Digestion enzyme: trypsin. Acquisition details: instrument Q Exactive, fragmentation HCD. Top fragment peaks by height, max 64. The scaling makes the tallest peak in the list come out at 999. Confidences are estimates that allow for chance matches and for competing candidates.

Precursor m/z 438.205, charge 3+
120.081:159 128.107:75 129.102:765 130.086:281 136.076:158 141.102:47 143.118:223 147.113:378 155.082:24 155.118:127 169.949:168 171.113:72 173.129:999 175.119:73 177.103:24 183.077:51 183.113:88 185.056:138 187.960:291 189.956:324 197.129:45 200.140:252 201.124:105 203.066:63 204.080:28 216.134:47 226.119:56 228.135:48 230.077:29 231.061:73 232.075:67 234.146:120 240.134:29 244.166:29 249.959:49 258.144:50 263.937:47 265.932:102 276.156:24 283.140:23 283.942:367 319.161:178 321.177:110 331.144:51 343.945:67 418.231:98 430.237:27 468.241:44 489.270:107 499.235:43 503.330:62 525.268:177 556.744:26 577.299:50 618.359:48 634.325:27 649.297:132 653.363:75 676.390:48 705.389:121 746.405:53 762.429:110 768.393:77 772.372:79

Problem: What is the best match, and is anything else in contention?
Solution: SLDDNDKGFSSK
Confidence in the match: near certain, 99%

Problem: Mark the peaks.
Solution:
ion	m/z
y(1)	147.113
y(2)	234.146
y(3)	321.177
y(4)	468.241
y(5)	525.268
y(6)	653.363
y(7)	768.393
y(9)++	499.235
y(10)++	556.744
b(2)	201.124
y(1)-H2O	129.102
y(1)-NH3	130.086
y(2)-H2O	216.134
b(2)-H2O	183.113
a(2)	173.129
imm(F)	120.081

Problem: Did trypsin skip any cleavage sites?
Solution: 1; cleavage was missed after K7.

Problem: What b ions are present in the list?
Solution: b2.

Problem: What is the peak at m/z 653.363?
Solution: m/z 653.363 = y(6); the last 6 residues (KGFSSK), charge 1+.